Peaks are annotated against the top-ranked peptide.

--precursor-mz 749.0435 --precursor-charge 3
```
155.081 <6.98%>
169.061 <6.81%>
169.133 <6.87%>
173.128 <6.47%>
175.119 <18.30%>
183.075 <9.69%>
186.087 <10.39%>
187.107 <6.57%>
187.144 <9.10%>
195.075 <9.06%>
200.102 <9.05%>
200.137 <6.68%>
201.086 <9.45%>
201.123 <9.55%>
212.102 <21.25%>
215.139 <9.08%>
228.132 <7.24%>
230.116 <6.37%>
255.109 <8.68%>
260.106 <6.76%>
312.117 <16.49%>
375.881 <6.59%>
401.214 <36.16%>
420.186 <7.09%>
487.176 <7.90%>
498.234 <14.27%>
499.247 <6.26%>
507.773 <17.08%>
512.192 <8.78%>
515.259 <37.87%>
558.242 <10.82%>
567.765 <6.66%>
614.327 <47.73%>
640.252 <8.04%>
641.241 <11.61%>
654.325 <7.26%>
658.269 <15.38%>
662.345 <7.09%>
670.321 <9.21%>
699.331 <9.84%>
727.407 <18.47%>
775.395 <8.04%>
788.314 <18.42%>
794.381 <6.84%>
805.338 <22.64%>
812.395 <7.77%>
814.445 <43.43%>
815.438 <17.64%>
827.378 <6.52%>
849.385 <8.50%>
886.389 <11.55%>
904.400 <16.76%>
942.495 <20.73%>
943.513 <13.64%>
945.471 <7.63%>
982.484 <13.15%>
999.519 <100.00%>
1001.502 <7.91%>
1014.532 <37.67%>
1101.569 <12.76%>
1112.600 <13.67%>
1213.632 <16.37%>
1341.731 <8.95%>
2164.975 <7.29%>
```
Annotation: 175.119 y1 +R, 401.214 y3 +PE, 515.259 y4 +N, 614.327 y5 +V, 727.407 y6 +L, 814.445 y7 +S, 942.495 y8 +Q, 999.519 y9 +G, 1112.600 y10 +L, 1213.632 y11 +T, 1341.731 y12 +Q, 200.102 b2 +QA, 658.269 b6, 805.338 b7 +F, 904.400 b8 +V, 498.234 y4-NH3, 982.484 y9-NH3, 662.345 y12-H2O^2, 183.075 b2-NH3, 312.117 b3-NH3, 512.192 b5-NH3, 640.252 b6-H2O, 641.241 b6-NH3, 788.314 b7-NH3, 886.389 b8-H2O, 173.128 int SL-CO, 186.087 int GQ, 187.144 int TL-CO, 200.137 int VQ-CO, 201.086 int AE, 201.123 int SL, 212.102 int NP, 215.139 int TL, 228.132 int VQ
Leading candidate: QAEAEEFVQTLGQSLVNPER (prob. 0.99)
Elemental formula: C96H153N27O35
Matched intensity: 69%
Cleavages seen: 14 of 19
Protein match: Pur operon repressor (BATR1942_18845, A0ABM5M3S4)
Taxon: Bacillus atrophaeus

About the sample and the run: Organism(s): Bacillus atrophaeus ATCC 9372. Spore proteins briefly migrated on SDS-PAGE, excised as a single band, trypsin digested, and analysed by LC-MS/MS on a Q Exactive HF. Conditions of this sample: strain: ATCC 9372; material: spores; extract: SDS-PAGE single band, trypsin digest. Proteins were cut into peptides with trypsin. Spectra were acquired on Q Exactive HF.